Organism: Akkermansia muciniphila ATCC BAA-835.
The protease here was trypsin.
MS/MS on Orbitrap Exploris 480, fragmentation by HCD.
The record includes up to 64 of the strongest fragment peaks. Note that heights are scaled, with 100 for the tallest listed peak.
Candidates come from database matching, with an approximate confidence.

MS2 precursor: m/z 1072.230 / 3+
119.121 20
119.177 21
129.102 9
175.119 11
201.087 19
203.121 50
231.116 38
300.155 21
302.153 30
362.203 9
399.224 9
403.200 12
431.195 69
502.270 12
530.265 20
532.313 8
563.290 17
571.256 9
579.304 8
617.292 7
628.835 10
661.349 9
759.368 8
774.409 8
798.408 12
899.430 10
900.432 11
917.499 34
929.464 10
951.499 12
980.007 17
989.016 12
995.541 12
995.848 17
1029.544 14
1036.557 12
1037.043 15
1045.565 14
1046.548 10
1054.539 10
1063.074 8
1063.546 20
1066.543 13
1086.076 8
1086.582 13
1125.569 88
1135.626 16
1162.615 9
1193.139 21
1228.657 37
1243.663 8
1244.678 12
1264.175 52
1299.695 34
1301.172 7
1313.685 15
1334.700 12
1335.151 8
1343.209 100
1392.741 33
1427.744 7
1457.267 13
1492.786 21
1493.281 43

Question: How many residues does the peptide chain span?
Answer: A total of 31 residues.

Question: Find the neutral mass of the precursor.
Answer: 3213.668 Da. Working: subtract the proton mass 1.00728 from the m/z, then multiply by 3.

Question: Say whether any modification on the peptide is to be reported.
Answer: No modifications to list.

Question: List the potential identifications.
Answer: MVAEVSAAADVLRPHITNTIPVMHEAVASGK
Chance of being right: 99%

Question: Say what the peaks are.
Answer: {"y1-18": 129.102, "internal-AE": 201.087, "a2": 203.121, "b2": 231.116, "internal-VAE": 300.155, "b3": 302.153, "y4": 362.203, "internal-VAEV": 399.224, "a4": 403.200, "b4": 431.195, "a5": 502.270, "b5": 530.265, "y6": 532.313, "y11^2": 563.290, "b6": 617.292, "y7": 661.349, "b8": 759.368, "b15^2": 774.409, "y8": 798.408, "y18^2": 951.499, "b19-18^2": 980.007, "b19^2": 989.016, "y19^2": 1029.544, "b20-18^2": 1036.557, "b20-17^2": 1037.043, "b20^2": 1045.565, "prec-17^3": 1066.543, "y11": 1125.569, "y21^2": 1135.626, "y22^2": 1193.139, "y23^2": 1228.657, "y24^2": 1264.175, "y25^2": 1299.695, "b13": 1313.685, "y26-17^2": 1334.700, "y26^2": 1343.209, "y27^2": 1392.741, "y28^2": 1457.267, "y29^2": 1492.786, "y29^2 13C": 1493.281}

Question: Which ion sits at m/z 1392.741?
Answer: The ion at m/z 1392.741 is y27^2, corresponding to the last 27 residues (VSAAADVLRPHITNTIPVMHEAVASGK), charge 2+.